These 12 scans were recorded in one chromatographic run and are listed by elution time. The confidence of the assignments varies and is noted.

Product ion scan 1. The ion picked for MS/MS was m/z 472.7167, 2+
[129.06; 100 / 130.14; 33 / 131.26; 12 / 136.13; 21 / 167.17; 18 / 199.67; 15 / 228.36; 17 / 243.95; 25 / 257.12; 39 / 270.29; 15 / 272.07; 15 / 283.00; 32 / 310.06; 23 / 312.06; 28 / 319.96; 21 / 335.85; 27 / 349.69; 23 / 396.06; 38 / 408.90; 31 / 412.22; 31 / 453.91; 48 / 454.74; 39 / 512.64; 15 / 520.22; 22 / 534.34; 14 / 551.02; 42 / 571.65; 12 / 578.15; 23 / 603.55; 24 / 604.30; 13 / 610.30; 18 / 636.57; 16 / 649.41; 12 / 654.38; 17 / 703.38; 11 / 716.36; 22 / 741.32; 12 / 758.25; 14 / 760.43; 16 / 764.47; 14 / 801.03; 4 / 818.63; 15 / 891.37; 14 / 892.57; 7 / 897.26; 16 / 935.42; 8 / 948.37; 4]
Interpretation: no reliable match

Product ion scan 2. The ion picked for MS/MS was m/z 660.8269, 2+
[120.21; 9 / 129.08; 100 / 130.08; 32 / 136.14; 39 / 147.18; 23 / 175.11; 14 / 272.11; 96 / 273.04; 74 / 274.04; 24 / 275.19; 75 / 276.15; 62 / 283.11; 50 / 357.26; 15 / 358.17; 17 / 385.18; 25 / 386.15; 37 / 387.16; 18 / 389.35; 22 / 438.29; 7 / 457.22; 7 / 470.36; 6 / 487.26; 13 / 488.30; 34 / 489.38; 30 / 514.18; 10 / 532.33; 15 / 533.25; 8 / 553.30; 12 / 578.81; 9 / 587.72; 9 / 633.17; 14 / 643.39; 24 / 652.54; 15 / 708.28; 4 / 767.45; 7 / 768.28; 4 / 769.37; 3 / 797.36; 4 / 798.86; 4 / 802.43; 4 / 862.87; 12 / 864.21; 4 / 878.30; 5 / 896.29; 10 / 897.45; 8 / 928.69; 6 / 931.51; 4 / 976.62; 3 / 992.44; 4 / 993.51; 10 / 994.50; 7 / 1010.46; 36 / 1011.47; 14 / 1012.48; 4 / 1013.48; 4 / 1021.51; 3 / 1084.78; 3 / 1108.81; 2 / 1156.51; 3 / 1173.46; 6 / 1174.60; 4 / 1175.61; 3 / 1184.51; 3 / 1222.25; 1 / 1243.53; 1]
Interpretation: FYNETIDYKK
Confidence: 99%
Next best: none
Calculated monoisotopic mass: 1319.6398 Da
Order not fixed by the main ion series: T5-I6
Peak labels: 147.18 -> y1 +K | 275.19 -> y2 +K | 438.29 -> y3 +Y | 553.30 -> y4 +D | 767.45 -> y6 +TI | 896.29 -> y7 +E | 1010.46 -> y8 +N | 1173.46 -> y9 +Y | 129.08 -> y1-H2O | 878.30 -> y7-H2O | 992.44 -> y8-H2O | 993.51 -> y8-NH3 | 283.11 -> a2 | 587.72 -> b9++ or y9++ | 136.14 -> immonium Y | 994.50 -> y8-NH3 M+1 | 1011.47 -> y8 M+1

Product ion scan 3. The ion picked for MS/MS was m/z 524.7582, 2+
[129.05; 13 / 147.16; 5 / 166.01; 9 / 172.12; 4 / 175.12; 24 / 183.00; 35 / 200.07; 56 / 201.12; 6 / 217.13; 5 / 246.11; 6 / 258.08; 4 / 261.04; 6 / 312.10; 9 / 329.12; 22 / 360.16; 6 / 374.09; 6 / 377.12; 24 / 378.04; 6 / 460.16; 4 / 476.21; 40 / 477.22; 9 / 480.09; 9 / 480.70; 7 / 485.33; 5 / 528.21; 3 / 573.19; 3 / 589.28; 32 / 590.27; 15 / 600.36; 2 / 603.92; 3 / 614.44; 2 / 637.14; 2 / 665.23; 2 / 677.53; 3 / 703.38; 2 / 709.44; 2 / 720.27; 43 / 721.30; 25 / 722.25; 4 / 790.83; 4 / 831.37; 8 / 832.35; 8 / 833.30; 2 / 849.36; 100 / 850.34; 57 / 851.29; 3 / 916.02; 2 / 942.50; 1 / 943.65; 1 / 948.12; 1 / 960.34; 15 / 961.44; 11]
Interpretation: AQEMLVSDR
Confidence: 99%
Next best: none
Calculated monoisotopic mass: 1047.5019 Da
Order not fixed by the main ion series: A1-Q2, S7-D8
Peak labels: 175.12 -> y1 +R | 377.12 -> y3 +SD | 476.21 -> y4 +V | 589.28 -> y5 +L | 720.27 -> y6 +M | 849.36 -> y7 +E | 200.07 -> b2 +AQ | 329.12 -> b3 +E | 460.16 -> b4 +M | 573.19 -> b5 +L | 360.16 -> y3-NH3 | 703.38 -> y6-NH3 | 831.37 -> y7-H2O | 960.34 -> y8-NH3 | 183.00 -> b2-NH3 | 312.10 -> b3-NH3 | 172.12 -> a2 | 378.04 -> y3 M+1 | 477.22 -> y4 M+1 | 590.27 -> y5 M+1 | 721.30 -> y6 M+1 | 850.34 -> y7 M+1 | 961.44 -> y8-NH3 M+1

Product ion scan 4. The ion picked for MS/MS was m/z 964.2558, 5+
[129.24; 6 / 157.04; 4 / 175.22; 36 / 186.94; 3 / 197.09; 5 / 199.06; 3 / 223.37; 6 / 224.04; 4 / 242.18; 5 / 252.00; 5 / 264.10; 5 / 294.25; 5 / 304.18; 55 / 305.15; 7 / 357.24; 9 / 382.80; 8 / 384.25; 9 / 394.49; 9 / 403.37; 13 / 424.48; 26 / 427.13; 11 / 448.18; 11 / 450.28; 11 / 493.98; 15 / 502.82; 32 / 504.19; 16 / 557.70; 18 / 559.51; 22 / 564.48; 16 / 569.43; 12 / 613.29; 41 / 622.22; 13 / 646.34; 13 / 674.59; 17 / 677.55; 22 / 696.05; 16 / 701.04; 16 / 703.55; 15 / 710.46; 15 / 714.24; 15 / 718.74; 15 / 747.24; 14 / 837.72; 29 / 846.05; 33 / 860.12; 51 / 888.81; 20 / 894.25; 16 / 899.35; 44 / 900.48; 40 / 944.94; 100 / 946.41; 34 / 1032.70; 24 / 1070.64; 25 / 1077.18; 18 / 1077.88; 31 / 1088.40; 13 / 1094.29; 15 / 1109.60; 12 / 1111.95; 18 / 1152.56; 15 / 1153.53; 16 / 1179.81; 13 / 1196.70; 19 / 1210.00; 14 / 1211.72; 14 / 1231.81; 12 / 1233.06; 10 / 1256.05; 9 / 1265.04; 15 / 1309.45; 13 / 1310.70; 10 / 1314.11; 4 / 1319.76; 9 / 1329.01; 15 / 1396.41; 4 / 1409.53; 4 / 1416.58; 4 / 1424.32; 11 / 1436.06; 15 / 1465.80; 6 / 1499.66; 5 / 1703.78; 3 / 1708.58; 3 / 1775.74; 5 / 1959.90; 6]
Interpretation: no peptide assigned

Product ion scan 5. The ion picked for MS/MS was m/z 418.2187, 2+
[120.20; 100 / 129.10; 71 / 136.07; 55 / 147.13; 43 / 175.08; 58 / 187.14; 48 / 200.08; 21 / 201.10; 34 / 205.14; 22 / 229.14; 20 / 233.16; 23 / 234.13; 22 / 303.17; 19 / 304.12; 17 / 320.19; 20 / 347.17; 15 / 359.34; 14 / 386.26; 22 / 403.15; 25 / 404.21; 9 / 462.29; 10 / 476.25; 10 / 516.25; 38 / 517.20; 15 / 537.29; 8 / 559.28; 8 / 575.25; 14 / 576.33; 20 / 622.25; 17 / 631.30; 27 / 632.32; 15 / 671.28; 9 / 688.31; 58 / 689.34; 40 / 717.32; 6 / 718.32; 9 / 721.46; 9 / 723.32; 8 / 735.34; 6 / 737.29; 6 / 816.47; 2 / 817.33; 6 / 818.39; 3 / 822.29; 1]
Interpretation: FGDIVER
Confidence: 99%
Next best: none
Calculated monoisotopic mass: 834.4236 Da
Order not fixed by the main ion series: none
Peak labels: 175.08 -> y1 +R | 304.12 -> y2 +E | 403.15 -> y3 +V | 516.25 -> y4 +I | 631.30 -> y5 +D | 688.31 -> y6 +G | 205.14 -> b2 +FG | 320.19 -> b3 +D | 386.26 -> y3-NH3 | 671.28 -> y6-NH3 | 187.14 -> b2-H2O | 404.21 -> y3 M+1 | 517.20 -> y4 M+1

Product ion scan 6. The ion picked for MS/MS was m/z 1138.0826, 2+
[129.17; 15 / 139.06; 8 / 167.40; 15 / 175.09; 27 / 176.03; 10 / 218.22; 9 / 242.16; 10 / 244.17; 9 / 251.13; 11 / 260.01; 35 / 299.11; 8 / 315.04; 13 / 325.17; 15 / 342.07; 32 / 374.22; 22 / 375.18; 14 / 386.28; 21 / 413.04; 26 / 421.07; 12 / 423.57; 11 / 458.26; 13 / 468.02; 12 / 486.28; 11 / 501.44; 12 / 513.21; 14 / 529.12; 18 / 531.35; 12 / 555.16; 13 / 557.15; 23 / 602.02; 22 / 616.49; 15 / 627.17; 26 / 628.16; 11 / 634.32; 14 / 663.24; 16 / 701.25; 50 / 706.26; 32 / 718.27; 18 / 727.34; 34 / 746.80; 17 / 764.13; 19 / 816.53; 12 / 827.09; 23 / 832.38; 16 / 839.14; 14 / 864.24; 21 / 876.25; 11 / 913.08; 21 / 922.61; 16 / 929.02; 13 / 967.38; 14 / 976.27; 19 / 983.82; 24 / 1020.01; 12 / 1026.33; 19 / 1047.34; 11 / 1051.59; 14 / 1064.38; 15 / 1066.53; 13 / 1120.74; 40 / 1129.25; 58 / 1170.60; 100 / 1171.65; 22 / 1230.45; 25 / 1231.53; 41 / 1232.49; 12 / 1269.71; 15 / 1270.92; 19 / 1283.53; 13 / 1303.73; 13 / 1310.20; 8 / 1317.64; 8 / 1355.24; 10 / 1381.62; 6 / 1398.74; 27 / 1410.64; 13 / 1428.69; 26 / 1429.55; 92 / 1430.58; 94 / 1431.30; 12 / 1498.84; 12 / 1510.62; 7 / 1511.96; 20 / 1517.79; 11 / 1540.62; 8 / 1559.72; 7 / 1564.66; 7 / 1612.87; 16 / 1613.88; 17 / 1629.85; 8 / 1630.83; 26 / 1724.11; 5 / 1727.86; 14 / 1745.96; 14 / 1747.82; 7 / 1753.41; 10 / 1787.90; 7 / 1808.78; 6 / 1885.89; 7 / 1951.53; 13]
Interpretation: YGAQQDTIEVPEKDLVDKAR
Confidence: 99%
Next best: none
Calculated monoisotopic mass: 2274.1492 Da
Order not fixed by the main ion series: Y1-Q5, P11-K13, L15-D17, K18-A19
Peak labels: 175.09 -> y1 +R | 374.22 -> y3 +KA | 701.25 -> y6 +LVD | 816.53 -> y7 +D | 1170.60 -> y10 +PEK | 1269.71 -> y11 +V | 1398.74 -> y12 +E | 1511.96 -> y13 +I | 1612.87 -> y14 +T | 1727.86 -> y15 +D | 663.24 -> b6 | 1381.62 -> y12-NH3 | 1129.25 -> p-H2O++ | 1171.65 -> y10 M+1 | 1613.88 -> y14 M+1

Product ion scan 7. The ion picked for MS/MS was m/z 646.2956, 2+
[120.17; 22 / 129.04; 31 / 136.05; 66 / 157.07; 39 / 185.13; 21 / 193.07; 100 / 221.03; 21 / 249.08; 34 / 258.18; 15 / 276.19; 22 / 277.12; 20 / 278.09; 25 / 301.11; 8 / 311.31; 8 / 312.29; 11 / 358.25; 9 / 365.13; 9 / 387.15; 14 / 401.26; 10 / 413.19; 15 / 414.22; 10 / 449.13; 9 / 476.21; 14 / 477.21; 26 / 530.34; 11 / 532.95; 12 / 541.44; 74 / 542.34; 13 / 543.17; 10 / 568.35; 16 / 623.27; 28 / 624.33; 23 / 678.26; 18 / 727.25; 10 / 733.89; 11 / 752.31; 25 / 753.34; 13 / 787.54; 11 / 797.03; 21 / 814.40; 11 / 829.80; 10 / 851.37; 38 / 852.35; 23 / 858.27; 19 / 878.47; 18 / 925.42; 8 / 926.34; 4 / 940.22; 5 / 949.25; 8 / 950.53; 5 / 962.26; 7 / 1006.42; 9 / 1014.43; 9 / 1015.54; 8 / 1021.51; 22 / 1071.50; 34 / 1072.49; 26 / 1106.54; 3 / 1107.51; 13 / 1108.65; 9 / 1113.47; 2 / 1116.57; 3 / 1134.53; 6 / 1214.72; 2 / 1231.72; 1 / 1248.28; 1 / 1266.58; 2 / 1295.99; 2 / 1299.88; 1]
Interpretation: GYGYVEFAEEK
Confidence: 99%
Next best: none
Calculated monoisotopic mass: 1290.5768 Da
Order not fixed by the main ion series: G1-Y2, A8-E9, E10-K11
Peak labels: 276.19 -> y2 +EK | 476.21 -> y4 +AE | 623.27 -> y5 +F | 312.29 -> y5++ | 752.31 -> y6 +E | 851.37 -> y7 +V | 1014.43 -> y8 +Y | 1071.50 -> y9 +G | 221.03 -> b2 +GY | 278.09 -> b3 +G | 129.04 -> y1-H2O | 258.18 -> y2-H2O | 387.15 -> y3-H2O | 193.07 -> a2 | 413.19 -> a4 | 120.17 -> immonium F | 136.05 -> immonium Y | 753.34 -> y6 M+1 | 852.35 -> y7 M+1 | 1072.49 -> y9 M+1

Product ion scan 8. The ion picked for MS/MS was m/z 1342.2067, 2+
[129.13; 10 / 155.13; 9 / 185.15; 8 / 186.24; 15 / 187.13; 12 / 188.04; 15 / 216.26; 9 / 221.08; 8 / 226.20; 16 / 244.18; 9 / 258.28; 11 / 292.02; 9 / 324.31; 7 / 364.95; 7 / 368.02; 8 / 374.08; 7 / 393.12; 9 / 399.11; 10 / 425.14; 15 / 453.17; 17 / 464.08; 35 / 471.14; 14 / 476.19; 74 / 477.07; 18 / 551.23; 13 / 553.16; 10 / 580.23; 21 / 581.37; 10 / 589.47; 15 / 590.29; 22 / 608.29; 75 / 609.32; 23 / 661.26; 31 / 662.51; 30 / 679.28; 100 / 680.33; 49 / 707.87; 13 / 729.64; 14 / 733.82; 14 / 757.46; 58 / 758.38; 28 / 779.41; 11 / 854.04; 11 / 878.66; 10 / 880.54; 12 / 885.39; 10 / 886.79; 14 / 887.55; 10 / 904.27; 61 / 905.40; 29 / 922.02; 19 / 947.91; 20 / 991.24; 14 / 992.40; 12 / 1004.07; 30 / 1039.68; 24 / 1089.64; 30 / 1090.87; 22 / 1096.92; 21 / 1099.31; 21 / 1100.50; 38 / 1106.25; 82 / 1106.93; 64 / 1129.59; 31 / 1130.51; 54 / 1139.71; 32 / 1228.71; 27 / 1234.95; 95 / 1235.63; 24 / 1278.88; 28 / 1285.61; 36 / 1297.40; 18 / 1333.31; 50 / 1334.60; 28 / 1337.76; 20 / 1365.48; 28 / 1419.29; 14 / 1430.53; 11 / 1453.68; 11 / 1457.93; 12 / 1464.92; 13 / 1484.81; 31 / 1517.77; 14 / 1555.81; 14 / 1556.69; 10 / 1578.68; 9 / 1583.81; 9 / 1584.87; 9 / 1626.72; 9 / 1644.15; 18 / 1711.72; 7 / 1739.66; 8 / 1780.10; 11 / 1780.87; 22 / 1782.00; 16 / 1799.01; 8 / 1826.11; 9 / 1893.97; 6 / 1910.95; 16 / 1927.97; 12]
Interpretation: NTPSAHAPQPVVGLSVGGEQPALSLEK
Confidence: 99%
Next best: none
Calculated monoisotopic mass: 2682.3977 Da
Order not fixed by the main ion series: P3-A5, P8-Q9, P10-V11, G13-V16, G17-E19, P21-A22, S24-K27
Peak labels: 476.19 -> y4 | 589.47 -> y5 +L | 757.46 -> y7 +PA | 885.39 -> y8 +Q | 1484.81 -> y15 | 1583.81 -> y16 +V | 1106.93 -> y22++ | 1234.95 -> y25++ +PSA | 1285.61 -> y26++ +T | 471.14 -> b5 | 608.29 -> b6 +H | 679.28 -> b7 +A | 904.27 -> b9 +PQ | 1100.50 -> b11 +PV | 1555.81 -> b16 | 1799.01 -> b19 +GGE | 129.13 -> y1-H2O | 453.17 -> b5-H2O | 590.29 -> b6-H2O | 661.26 -> b7-H2O | 1780.87 -> b19-H2O | 188.04 -> a2 | 580.23 -> a6 | 1333.31 -> p-H2O++ | 477.07 -> y4 M+1 | 609.32 -> b6 M+1 | 680.33 -> b7 M+1 | 905.40 -> b9 M+1 | 1556.69 -> b16 M+1 | 1584.87 -> y16 M+1 | 1782.00 -> b19-H2O M+1

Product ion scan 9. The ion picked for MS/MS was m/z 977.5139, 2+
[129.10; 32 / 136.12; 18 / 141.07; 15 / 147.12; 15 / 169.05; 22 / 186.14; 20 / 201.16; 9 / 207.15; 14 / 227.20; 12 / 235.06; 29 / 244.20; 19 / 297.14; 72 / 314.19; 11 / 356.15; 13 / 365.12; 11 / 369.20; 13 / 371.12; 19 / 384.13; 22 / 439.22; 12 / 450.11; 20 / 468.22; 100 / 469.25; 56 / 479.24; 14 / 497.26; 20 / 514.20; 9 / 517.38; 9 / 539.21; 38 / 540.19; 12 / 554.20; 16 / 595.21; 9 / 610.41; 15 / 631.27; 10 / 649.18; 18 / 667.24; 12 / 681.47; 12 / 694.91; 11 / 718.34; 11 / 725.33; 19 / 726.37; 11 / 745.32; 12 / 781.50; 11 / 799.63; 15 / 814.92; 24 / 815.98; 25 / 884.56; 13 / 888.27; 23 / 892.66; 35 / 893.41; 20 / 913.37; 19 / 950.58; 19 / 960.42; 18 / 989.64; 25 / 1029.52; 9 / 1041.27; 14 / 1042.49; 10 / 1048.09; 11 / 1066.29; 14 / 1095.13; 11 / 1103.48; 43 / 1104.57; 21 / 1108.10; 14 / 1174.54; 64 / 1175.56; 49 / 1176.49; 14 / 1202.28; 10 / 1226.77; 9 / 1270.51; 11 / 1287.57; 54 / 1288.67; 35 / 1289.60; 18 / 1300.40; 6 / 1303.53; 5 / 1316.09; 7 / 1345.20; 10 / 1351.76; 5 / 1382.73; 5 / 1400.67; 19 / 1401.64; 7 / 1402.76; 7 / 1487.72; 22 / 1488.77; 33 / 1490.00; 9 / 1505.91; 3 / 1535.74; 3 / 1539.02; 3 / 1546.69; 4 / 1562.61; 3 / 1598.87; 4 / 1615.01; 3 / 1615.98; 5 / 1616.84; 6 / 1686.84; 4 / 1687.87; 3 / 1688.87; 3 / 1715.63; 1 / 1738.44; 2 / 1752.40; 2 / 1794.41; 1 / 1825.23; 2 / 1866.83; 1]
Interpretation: GLPAQSLLANTYWAPHSK
Confidence: 99%
Next best: none
Calculated monoisotopic mass: 1953.0108 Da
Order not fixed by the main ion series: G1-L2, A4-Q5, N10-T11, H16-S17
Peak labels: 147.12 -> y1 +K | 371.12 -> y3 +HS | 468.22 -> y4 +P | 539.21 -> y5 +A | 725.33 -> y6 +W | 888.27 -> y7 +Y | 1103.48 -> y9 +NT | 1174.54 -> y10 +A | 1287.57 -> y11 +L | 1400.67 -> y12 +L | 1487.72 -> y13 +S | 1686.84 -> y15 +AQ | 892.66 -> y16++ +P | 554.20 -> b6 | 667.24 -> b7 +L | 129.10 -> y1-H2O | 1382.73 -> y12-H2O | 1598.87 -> y14-NH3 | 439.22 -> a5 | 450.11 -> b5-NH3 or y4-H2O | 136.12 -> immonium Y | 540.19 -> y5 M+1 | 726.37 -> y6 M+1 | 1104.57 -> y9 M+1 | 1175.56 -> y10 M+1 | 1288.67 -> y11 M+1 | 1401.64 -> y12 M+1 | 1687.87 -> y15 M+1

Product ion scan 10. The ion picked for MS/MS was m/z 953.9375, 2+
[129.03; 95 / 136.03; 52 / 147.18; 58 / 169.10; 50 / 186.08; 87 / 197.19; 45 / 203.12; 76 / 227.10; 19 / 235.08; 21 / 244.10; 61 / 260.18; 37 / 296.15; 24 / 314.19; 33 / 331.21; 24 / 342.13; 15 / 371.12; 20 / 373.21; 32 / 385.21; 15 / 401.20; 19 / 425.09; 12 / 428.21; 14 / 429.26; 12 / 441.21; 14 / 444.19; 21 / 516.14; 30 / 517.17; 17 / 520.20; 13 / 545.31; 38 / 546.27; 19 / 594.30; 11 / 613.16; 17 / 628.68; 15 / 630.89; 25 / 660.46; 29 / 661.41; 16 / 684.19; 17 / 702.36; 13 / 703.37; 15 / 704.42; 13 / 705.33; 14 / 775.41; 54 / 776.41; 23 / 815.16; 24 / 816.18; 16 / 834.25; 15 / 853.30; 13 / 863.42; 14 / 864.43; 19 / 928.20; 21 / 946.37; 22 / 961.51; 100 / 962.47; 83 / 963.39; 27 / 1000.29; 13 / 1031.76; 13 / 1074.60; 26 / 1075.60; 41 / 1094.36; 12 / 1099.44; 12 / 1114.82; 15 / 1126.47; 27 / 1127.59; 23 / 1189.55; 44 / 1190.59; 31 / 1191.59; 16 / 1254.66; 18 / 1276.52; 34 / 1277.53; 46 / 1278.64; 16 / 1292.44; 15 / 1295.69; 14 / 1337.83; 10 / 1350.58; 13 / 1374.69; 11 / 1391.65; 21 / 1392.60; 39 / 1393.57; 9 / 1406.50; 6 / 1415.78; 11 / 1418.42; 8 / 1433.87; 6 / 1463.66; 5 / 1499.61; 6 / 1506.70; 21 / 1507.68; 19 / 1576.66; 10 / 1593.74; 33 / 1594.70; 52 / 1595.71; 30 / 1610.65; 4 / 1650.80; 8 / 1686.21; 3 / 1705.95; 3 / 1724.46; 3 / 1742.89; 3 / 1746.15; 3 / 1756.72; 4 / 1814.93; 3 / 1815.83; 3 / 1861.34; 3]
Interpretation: GAGQSDDSDIWDDTALIK
Confidence: 99%
Next best: none
Calculated monoisotopic mass: 1905.8592 Da
Order not fixed by the main ion series: G1-A2
Peak labels: 147.18 -> y1 +K | 260.18 -> y2 +I | 373.21 -> y3 +L | 444.19 -> y4 +A | 545.31 -> y5 +T | 660.46 -> y6 +D | 775.41 -> y7 +D | 961.51 -> y8 +W | 1074.60 -> y9 +I | 1189.55 -> y10 +D | 1276.52 -> y11 +S | 1391.65 -> y12 +D | 1506.70 -> y13 +D | 1593.74 -> y14 +S | 129.03 -> b2 +GA | 186.08 -> b3 +G | 314.19 -> b4 +Q | 401.20 -> b5 +S | 516.14 -> b6 +D | 946.37 -> b10 | 1463.66 -> b14 | 1576.66 -> y14-NH3 | 296.15 -> b4-H2O | 613.16 -> b7-H2O | 1742.89 -> b17-H2O | 776.41 -> y7 M+1 | 1190.59 -> y10 M+1 | 1507.68 -> y13 M+1

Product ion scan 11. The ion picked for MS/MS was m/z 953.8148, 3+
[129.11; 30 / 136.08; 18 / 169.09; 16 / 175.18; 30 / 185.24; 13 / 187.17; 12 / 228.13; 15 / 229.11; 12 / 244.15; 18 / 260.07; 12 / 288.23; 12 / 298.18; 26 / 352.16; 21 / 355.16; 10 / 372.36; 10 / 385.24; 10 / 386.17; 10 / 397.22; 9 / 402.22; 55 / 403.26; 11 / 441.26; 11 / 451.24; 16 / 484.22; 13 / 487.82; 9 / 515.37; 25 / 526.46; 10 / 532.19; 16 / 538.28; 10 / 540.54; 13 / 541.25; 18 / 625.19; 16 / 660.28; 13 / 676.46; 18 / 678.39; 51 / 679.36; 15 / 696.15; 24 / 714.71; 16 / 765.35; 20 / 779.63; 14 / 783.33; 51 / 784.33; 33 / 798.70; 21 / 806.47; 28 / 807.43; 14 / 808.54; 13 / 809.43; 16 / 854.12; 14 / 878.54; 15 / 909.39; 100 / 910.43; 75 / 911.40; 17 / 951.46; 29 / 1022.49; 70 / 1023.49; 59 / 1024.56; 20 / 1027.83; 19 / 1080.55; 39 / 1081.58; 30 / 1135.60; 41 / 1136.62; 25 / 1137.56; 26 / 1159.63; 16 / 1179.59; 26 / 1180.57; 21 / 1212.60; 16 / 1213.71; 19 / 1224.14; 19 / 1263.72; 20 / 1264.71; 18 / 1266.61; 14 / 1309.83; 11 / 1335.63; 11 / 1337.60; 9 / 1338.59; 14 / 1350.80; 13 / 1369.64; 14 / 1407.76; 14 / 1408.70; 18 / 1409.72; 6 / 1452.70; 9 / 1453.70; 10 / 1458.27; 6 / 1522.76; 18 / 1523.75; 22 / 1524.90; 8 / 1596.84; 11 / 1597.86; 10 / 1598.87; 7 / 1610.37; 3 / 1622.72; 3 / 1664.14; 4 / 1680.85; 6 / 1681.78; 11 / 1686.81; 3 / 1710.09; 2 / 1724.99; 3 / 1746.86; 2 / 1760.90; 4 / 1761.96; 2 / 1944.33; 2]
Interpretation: TLHVSSASPAEVSADGSQLLCQYINLR
Confidence: 99%
Next best: none
Calculated monoisotopic mass: 2858.4233 Da
Order not fixed by the main ion series: T1-H3, S6-S8, P9-A10
Peak labels: 175.18 -> y1 +R | 288.23 -> y2 +L | 402.22 -> y3 +N | 515.37 -> y4 +I | 678.39 -> y5 +Y | 806.47 -> y6 +Q | 909.39 -> y7 +C | 1022.49 -> y8 +L | 1135.60 -> y9 +L | 1263.72 -> y10 +Q | 1350.80 -> y11 +S | 1407.76 -> y12 +G | 1522.76 -> y13 +D | 1680.85 -> y15 +SA | 352.16 -> b3 +TLH | 451.24 -> b4 +V | 538.28 -> b5 +S | 783.33 -> b8 +SAS | 951.46 -> b10 +PA | 1080.55 -> b11 +E | 541.25 -> b11++ | 1179.59 -> b12 +V | 1266.61 -> b13 +S | 1337.60 -> b14 +A | 1452.70 -> b15 +D | 1596.84 -> b17 +GS | 1027.83 -> b21++ | 385.24 -> y3-NH3 | 765.35 -> b8-H2O | 854.12 -> b18-H2O++ | 187.17 -> a2 | 660.28 -> b14-H2O++ or y5-H2O | 136.08 -> immonium Y | 403.26 -> y3 M+1 | 679.36 -> y5 M+1 | 784.33 -> b8 M+1 | 807.43 -> y6 M+1 | 910.43 -> y7 M+1 | 1081.58 -> b11 M+1 | 1136.62 -> y9 M+1 | 1180.57 -> b12 M+1 | 1264.71 -> y10 M+1 | 1453.70 -> b15 M+1 | 1597.86 -> b17 M+1

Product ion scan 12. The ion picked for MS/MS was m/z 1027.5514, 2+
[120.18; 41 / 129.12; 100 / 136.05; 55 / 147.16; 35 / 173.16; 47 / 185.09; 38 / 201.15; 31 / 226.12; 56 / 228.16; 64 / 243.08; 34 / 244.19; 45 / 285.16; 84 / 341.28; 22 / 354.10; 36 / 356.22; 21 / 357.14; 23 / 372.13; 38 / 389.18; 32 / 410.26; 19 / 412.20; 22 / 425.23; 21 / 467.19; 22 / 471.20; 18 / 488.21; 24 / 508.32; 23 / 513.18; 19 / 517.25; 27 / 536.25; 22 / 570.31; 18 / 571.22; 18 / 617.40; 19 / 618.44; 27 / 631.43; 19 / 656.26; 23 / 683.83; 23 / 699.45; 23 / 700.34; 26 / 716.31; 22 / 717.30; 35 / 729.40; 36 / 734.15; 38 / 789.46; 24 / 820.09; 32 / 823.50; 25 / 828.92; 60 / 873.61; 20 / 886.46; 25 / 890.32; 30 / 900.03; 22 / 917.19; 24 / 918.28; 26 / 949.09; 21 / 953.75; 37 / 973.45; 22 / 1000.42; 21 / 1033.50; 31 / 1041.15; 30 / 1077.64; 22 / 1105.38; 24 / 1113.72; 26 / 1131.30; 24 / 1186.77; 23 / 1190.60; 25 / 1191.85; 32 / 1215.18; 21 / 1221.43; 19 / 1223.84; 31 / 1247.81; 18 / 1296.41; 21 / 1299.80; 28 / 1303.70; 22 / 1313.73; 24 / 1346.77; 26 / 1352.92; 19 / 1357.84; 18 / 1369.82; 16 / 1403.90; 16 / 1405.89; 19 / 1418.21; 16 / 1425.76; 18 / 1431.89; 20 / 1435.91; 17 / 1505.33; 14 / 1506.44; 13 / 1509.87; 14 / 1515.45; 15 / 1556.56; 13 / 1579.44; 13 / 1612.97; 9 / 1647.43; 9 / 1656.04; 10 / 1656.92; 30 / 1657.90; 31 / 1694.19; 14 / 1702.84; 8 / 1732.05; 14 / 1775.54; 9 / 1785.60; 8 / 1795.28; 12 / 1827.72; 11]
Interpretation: NLGLPQQLLDTMIEVQNK
Confidence: 99%
Next best: none
Calculated monoisotopic mass: 2053.0878 Da
Order not fixed by the main ion series: N1-L2, P5-Q6, D10-I13, Q16-N17
Peak labels: 147.16 -> y1 +K | 389.18 -> y3 +QN | 488.21 -> y4 +V | 617.40 -> y5 +E | 1077.64 -> y9 | 1190.60 -> y10 +L | 1303.70 -> y11 +L | 1431.89 -> y12 +Q | 716.31 -> y12++ | 1656.92 -> y14 +PQ | 828.92 -> y14++ | 228.16 -> b2 +NL | 285.16 -> b3 +G | 129.12 -> y1-H2O | 243.08 -> y2-H2O | 471.20 -> y4-NH3 | 467.19 -> a5 | 1657.90 -> y14 M+1

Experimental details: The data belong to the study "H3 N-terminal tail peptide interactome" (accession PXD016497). Source species: Xenopus laevis. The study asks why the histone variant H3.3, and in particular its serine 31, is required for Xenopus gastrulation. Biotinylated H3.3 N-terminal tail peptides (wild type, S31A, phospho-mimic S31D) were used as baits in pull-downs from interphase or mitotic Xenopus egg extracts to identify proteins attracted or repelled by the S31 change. Sample conditions: material: egg extract; extract: biotinylated H3.3 N-terminal tail peptide pull-down, streptavidin beads. Digestion protease: trypsin. Tandem mass spectra were obtained on Orbitrap Fusion by means of HCD fragmentation. Fragment masses are of low resolution, good to about 0.5 m/z.